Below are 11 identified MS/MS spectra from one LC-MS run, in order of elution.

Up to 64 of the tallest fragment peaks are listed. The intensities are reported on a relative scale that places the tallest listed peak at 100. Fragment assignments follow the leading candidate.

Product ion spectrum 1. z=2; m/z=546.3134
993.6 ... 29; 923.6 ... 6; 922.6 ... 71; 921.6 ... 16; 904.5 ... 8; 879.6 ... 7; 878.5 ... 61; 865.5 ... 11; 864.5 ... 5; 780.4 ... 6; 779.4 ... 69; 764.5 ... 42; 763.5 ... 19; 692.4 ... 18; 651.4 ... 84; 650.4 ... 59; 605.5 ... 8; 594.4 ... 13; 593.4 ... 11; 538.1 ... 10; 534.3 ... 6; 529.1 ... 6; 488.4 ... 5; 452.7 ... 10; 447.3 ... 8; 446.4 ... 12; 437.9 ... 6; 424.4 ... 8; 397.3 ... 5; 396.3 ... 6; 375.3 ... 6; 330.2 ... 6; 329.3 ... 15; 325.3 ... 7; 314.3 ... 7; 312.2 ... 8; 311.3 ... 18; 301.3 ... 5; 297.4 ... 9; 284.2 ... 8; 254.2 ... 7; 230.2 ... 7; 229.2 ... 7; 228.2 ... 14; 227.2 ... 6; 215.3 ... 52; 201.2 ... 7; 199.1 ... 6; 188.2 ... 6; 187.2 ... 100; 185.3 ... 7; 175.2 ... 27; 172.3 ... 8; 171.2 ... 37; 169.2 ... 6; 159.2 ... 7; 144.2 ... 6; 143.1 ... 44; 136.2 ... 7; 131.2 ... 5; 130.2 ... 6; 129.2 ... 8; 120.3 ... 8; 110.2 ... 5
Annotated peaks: 175.2 y1 +R; 375.3 y3 +TV; 446.4 y4 +A; 593.4 y5 +F; 297.4 y5++; 650.4 y6 +G; 763.5 y7 +I; 864.5 y8 +T; 921.6 y9 +G; 171.2 b2 +VA; 228.2 b3 +G; 329.3 b4 +T; 904.5 y9-NH3; 311.3 b4-H2O; 424.4 b5-H2O; 143.1 a2; 301.3 a4; 120.3 F immonium
Best candidate: VAGTIGFATVR
ID confidence: very strong, 99%
Theoretical neutral mass: 1090.6135 Da | Precursor mass error: -1.1 ppm | Share of listed intensity explained: 29% | Bond coverage: 8 of 10

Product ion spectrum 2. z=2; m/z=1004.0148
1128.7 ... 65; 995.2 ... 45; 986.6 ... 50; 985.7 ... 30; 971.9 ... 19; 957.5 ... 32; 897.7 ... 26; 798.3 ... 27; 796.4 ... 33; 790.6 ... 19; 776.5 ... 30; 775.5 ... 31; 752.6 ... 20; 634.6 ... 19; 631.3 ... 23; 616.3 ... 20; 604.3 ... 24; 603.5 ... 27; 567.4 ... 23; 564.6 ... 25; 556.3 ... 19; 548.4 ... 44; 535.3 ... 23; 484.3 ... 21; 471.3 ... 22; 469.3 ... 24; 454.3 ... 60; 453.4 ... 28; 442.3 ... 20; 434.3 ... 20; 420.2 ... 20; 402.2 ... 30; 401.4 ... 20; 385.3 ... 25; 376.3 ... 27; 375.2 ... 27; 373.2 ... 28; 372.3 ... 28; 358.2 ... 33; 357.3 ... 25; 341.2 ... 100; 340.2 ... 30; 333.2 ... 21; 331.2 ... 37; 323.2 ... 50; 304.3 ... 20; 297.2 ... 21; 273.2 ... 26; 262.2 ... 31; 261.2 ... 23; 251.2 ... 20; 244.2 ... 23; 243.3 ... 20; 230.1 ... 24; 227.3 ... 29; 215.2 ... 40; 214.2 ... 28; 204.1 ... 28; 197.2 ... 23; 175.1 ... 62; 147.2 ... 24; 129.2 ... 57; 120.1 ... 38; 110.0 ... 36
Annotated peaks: 147.2 y1 +K; 204.1 y2 +G; 341.2 y3 +H; 454.3 y4 +I; 567.4 y5 +I; 796.4 y8 +TGA; 230.1 b2 +QT; 358.2 b3 +Q; 471.3 b4 +L; 323.2 y3-H2O; 340.2 b3-H2O; 616.3 b5-H2O; 995.2 prec-H2O++; 110.0 H immonium
Best candidate: QTQLYTEM[Oxidation]VTTGAIIHGK
ID confidence: very strong, 99%
Theoretical neutral mass: 2006.0143 Da | Precursor mass error: +0.4 ppm | Share of listed intensity explained: 27% | Bond coverage: 9 of 17

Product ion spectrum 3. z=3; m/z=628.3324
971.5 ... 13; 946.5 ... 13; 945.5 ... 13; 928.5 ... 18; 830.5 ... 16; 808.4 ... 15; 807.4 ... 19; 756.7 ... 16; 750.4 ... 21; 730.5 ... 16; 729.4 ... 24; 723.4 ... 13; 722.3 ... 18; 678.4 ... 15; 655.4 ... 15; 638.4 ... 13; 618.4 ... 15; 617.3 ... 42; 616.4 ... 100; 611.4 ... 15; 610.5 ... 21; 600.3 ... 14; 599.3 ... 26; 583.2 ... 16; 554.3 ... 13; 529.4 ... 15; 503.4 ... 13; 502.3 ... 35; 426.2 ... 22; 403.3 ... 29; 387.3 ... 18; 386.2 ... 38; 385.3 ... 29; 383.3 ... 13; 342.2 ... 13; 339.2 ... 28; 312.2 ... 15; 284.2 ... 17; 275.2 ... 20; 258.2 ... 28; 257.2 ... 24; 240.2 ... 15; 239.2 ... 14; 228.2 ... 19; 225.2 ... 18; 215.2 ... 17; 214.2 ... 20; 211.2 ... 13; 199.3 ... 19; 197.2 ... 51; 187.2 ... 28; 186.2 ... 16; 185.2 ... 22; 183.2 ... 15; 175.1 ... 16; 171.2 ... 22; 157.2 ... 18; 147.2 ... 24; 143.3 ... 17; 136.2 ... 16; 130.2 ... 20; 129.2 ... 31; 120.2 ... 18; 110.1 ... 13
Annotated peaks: 147.2 y1 +K; 275.2 y2 +Q; 403.3 y3 +Q; 502.3 y4 +V; 616.4 y5 +N; 945.5 y8 +DTL; 225.2 b2 +[Gln->pyro-Glu]-QI; 339.2 b3 +N; 426.2 b4 +S; 554.3 b5 +Q; 655.4 b6 +T; 129.2 y1-H2O; 257.2 y2-H2O; 258.2 y2-NH3; 385.3 y3-H2O; 386.2 y3-NH3; 197.2 a2; 729.4 y6 or y13++; 503.4 y4 M+1; 617.3 y5 M+1
Best candidate: [Gln->pyro-Glu]-QINSQTLGLDTLNVQQK
ID confidence: very strong, 99%
Theoretical neutral mass: 1881.9796 Da | Precursor mass error: -2.2 ppm | Share of listed intensity explained: 45% | Bond coverage: 11 of 16

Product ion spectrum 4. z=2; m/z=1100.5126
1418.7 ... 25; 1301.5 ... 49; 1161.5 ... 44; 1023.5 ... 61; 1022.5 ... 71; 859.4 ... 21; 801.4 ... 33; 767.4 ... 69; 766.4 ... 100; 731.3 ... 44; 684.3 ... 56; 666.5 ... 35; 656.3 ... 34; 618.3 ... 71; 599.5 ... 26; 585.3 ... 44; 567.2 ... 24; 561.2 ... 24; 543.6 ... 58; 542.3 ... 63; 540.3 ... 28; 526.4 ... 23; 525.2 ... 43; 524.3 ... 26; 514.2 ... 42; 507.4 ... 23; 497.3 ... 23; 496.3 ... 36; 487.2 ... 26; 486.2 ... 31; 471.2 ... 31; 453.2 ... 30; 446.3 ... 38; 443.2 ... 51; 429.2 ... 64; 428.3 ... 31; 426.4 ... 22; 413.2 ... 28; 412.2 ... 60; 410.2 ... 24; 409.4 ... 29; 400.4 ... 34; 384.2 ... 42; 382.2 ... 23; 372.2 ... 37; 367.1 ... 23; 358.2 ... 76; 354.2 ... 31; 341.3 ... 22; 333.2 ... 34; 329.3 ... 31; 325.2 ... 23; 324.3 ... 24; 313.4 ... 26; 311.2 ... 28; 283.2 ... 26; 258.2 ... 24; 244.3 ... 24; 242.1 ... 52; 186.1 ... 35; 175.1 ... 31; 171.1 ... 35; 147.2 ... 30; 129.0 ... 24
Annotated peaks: 175.1 y1 +R; 409.4 y3 +YA; 766.4 y6 +PME; 1022.5 y9 +GAK; 186.1 b2 +NA; 358.2 b4 +GD; 429.2 b5 +A; 542.3 b6 +I; 801.4 b8 +MQ; 341.3 b4-NH3; 412.2 b5-NH3; 524.3 b6-H2O; 525.2 b6-NH3; 656.3 b7-NH3; 1161.5 b11-NH3
Best candidate: NAGDAIMQVYDGAKPMEYAR
ID confidence: strong, 90%
Theoretical neutral mass: 2199.0089 Da | Precursor mass error: +0.8 ppm | Share of listed intensity explained: 31% | Bond coverage: 9 of 19

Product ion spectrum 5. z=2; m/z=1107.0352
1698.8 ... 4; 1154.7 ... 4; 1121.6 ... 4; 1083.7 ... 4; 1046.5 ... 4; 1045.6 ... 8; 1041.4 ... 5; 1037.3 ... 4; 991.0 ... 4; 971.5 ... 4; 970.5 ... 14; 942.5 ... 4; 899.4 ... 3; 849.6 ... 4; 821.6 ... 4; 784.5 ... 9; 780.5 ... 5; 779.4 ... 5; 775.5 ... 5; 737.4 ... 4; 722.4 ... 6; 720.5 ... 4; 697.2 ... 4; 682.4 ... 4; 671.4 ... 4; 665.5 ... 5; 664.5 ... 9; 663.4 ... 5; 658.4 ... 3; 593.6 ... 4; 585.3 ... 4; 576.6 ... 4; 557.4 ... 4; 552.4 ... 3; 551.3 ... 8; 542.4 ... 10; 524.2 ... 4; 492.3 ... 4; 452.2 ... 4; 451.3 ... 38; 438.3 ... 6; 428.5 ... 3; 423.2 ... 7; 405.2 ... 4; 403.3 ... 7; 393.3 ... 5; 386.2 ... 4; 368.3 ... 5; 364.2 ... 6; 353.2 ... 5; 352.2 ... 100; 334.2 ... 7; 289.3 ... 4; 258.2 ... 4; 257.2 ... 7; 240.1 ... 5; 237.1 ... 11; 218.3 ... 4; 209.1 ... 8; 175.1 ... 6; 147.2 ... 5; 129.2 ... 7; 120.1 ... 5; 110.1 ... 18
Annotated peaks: 147.2 y1 +K; 393.3 y3 +M[Oxidation]V; 492.3 y4 +V; 722.4 y6 +TE; 821.6 y7 +V; 352.2 b3 +DVH; 451.3 b4 +V; 663.4 b6 +PD; 129.2 y1-H2O; 334.2 b3-H2O; 423.2 a4; 110.1 H immonium; 353.2 b3 M+1; 452.2 b4 M+1
Best candidate: DVHVPDIGSDEVEVTEVM[Oxidation]VK
ID confidence: strong, 90%
Theoretical neutral mass: 2212.0569 Da | Precursor mass error: -0.5 ppm | Share of listed intensity explained: 45% | Bond coverage: 8 of 19

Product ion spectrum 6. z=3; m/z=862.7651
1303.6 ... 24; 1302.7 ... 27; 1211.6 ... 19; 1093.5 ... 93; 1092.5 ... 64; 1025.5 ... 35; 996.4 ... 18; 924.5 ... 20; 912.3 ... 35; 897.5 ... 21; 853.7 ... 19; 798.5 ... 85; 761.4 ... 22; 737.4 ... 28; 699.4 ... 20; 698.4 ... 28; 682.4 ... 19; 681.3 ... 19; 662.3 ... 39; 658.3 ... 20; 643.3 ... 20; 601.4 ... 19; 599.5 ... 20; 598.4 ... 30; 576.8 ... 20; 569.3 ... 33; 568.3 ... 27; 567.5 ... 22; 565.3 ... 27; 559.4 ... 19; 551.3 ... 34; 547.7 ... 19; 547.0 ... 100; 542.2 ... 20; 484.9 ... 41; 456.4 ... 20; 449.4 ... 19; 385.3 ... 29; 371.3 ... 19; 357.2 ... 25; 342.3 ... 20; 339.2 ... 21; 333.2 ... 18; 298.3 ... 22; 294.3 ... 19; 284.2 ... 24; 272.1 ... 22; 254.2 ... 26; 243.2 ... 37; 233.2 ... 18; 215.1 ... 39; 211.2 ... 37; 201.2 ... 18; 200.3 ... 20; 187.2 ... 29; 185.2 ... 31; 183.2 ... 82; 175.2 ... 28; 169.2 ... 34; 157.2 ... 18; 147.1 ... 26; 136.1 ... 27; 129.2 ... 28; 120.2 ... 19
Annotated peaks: 147.1 y1 +K; 333.2 y2 +W; 551.3 y4 +FA; 737.4 y6 +GE; 1092.5 y10; 547.0 y10++; 1302.7 y12 +PI; 243.2 b2 +IE; 371.3 b3 +Q; 129.2 y1-H2O; 662.3 y5-H2O; 681.3 b6-H2O; 215.1 a2; 682.4 b6-NH3 or b13-H2O++; 120.2 F immonium; 1303.6 y12 M+1
Best candidate: IEQDNVAQATTIPIPGSNGEFAWK
ID confidence: strong, 90%
Theoretical neutral mass: 2585.2762 Da | Precursor mass error: -1.0 ppm | Share of listed intensity explained: 29% | Bond coverage: 8 of 23

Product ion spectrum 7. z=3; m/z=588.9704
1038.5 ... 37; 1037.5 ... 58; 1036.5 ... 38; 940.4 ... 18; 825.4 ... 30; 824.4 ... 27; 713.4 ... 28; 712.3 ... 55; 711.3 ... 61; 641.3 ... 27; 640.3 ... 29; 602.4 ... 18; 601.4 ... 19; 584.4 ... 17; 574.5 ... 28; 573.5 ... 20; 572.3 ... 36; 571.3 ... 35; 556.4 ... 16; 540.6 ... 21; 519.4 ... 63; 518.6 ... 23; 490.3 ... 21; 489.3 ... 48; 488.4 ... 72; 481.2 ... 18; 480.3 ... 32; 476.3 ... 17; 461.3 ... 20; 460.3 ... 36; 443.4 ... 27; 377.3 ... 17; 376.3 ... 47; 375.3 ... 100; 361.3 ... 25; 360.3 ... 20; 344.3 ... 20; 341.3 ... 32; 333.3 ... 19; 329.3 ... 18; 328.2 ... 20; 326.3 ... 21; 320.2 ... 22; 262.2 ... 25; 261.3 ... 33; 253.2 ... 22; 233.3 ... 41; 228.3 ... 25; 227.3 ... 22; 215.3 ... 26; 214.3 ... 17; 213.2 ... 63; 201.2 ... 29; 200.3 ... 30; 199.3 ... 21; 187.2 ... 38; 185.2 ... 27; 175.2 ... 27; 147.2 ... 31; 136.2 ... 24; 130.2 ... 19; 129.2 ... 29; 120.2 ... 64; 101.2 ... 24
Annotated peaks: 147.2 y1 +K; 333.3 y3 +GE; 480.3 y4 +F; 640.3 y5 +C[Carbamidomethyl]; 711.3 y6 +A; 824.4 y7 +I; 1036.5 y9 +PD; 261.3 b2 +LF; 375.3 b3 +N; 488.4 b4 +L; 601.4 b5 +I; 584.4 b5-NH3; 233.3 a2; 120.2 F immonium
Best candidate: LFNLIQPDIAC[Carbamidomethyl]FGEK
ID confidence: very strong, 99%
Theoretical neutral mass: 1763.8916 Da | Precursor mass error: -1.3 ppm | Share of listed intensity explained: 29% | Bond coverage: 11 of 14

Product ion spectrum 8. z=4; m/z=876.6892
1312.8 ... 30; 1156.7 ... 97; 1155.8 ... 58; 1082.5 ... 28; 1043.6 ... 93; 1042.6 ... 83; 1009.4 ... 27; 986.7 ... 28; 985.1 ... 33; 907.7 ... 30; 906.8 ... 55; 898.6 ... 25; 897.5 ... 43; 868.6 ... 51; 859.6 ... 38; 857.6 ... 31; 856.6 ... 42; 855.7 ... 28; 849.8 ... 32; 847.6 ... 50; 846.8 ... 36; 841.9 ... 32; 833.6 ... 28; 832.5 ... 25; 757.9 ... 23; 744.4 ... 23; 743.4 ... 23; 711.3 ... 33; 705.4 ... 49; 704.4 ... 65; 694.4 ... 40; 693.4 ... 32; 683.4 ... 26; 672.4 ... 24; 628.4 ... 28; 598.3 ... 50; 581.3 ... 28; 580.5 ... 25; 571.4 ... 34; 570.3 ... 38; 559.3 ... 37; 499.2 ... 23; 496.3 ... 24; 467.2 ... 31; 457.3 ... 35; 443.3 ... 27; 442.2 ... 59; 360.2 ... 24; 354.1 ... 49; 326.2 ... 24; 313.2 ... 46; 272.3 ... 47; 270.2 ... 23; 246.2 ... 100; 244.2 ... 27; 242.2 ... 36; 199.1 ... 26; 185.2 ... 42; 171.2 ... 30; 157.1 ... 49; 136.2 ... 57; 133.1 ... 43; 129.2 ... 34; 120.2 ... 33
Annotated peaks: 246.2 y2 +AR; 704.4 y6; 832.5 y7 +K; 580.5 y10++ +QQA; 693.4 y12++ +LL; 849.8 y15++ +NAQ; 906.8 y16++ +L; 185.2 b2 +AL; 157.1 a2 or y1-H2O; 846.8 b15++ or y23+++; 120.2 F immonium; 136.2 Y immonium
Best candidate: ALYC[Carbamidomethyl]TENNPPFDNGVLNAQLLQQAKPFVDAR
ID confidence: strong, 90%
Theoretical neutral mass: 3502.7303 Da | Precursor mass error: -0.8 ppm | Share of listed intensity explained: 22% | Bond coverage: 8 of 30

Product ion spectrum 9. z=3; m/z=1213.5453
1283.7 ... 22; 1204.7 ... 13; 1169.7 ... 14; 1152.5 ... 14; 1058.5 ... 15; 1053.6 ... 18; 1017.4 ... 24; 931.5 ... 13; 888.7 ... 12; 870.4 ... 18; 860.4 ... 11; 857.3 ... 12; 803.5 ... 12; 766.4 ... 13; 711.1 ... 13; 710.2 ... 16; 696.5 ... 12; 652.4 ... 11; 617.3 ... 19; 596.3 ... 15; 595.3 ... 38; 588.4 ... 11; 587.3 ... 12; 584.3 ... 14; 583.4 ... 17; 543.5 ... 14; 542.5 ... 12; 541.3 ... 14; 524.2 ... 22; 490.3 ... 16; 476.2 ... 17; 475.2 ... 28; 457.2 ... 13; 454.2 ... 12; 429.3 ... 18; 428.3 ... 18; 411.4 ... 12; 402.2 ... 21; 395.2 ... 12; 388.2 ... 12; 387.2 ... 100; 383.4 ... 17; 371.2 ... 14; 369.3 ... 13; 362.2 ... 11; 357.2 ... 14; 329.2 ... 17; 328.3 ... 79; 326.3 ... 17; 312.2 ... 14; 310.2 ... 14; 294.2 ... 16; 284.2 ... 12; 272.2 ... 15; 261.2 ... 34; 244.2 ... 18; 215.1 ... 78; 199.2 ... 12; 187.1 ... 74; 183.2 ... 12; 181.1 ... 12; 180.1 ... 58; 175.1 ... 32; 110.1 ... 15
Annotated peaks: 175.1 y1 +R; 387.2 y3 +PD; 524.2 y4 +H; 595.3 y5 +A; 710.2 y6 +D; 870.4 y7 +C[Carbamidomethyl]; 1017.4 y8 +F; 215.1 b2 +TI; 328.3 b3 +L; 475.2 b4 +M[Oxidation]; 857.3 b8; 272.2 y2-H2O; 310.2 b3-H2O; 457.2 b4-H2O; 187.1 a2; 110.1 H immonium; 388.2 y3 M+1; 596.3 y5 M+1
Best candidate: TILM[Oxidation]PTLAAEC[Carbamidomethyl]SLDLGC[Carbamidomethyl]PIDEFSAFC[Carbamidomethyl]DAHPDR
ID confidence: strong, 90%
Theoretical neutral mass: 3637.6197 Da | Precursor mass error: -1.6 ppm | Share of listed intensity explained: 45% | Bond coverage: 11 of 31

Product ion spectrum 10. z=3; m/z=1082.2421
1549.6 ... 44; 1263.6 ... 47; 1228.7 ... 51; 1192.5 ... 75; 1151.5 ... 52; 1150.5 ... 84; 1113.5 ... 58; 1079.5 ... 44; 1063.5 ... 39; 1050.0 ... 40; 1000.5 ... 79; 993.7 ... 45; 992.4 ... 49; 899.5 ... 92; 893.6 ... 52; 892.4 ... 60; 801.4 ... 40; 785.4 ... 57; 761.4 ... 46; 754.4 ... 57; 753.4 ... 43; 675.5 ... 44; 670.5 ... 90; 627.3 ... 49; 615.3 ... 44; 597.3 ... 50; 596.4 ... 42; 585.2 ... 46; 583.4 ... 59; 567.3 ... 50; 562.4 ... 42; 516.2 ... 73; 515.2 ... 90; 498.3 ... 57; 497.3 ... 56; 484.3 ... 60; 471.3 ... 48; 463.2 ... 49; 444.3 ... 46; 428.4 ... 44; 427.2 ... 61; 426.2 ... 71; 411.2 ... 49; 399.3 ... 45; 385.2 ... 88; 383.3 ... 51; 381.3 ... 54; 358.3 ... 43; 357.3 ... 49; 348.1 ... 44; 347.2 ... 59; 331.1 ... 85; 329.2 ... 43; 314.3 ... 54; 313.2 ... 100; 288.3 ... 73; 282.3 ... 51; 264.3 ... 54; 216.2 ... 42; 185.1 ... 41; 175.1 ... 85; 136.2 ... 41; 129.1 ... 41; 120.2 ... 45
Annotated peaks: 175.1 y1 +R; 288.3 y2 +L; 583.4 y5 +PVV; 670.5 y6 +S; 785.4 y7 +D; 899.5 y8 +N; 1000.5 y9 +T; 1113.5 y10 +L; 1228.7 y11 +D; 1079.5 b10; 753.4 b14++; 136.2 Y immonium
Best candidate: [Gln->pyro-Glu]-QVDLIIHGGYLGQQPTTVIDLTNDSPVVLR
ID confidence: strong, 90%
Theoretical neutral mass: 3243.7139 Da | Precursor mass error: -2.9 ppm | Share of listed intensity explained: 22% | Bond coverage: 11 of 29

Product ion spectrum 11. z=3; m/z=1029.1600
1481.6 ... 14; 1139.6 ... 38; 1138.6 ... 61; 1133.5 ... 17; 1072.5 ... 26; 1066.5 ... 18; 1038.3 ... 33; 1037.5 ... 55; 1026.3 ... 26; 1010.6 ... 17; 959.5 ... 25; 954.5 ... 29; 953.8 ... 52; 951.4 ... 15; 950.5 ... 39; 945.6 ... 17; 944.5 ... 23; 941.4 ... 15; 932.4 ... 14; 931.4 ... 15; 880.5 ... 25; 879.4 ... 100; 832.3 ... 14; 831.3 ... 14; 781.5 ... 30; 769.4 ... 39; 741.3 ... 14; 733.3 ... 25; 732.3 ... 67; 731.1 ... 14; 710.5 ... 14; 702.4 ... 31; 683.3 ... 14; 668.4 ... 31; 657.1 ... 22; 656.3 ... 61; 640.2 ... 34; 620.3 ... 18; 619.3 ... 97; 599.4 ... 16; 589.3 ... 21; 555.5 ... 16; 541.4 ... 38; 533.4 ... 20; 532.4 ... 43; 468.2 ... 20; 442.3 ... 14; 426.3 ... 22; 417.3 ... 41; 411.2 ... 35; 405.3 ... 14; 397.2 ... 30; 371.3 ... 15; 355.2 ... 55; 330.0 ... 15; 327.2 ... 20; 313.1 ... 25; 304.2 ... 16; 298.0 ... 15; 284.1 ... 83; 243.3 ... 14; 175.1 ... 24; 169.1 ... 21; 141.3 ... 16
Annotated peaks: 175.1 y1 +R; 304.2 y2 +E; 417.3 y3 +L; 532.4 y4 +D; 619.3 y5 +S; 732.3 y6 +I; 879.4 y7 +F; 950.5 y8 +A; 1037.5 y9 +S; 1138.6 y10 +T; 741.3 y13++ +DDL; 284.1 b4++; 397.2 b6++ +LI; 533.4 y4 M+1; 620.3 y5 M+1; 733.3 y6 M+1; 880.5 y7 M+1; 951.4 y8 M+1; 1038.3 y9 M+1; 1139.6 y10 M+1
Best candidate: YQC[Carbamidomethyl]DLISGLLPSDAADDLTSAFISDLER
ID confidence: strong, 90%
Theoretical neutral mass: 3084.4598 Da | Precursor mass error: -0.5 ppm | Share of listed intensity explained: 45% | Bond coverage: 13 of 27

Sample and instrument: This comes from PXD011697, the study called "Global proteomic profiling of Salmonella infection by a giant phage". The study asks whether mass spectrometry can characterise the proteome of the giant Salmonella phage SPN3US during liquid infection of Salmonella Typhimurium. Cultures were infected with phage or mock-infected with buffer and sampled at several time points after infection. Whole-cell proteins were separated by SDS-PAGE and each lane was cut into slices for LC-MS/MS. Sample conditions: organism: Salmonella enterica serovar Typhimurium; material: cells; medium: M9CA medium with glucose. The protease used was trypsin. Instrument: Orbitrap Fusion Lumos. Fragment tolerance: 0.5 m/z.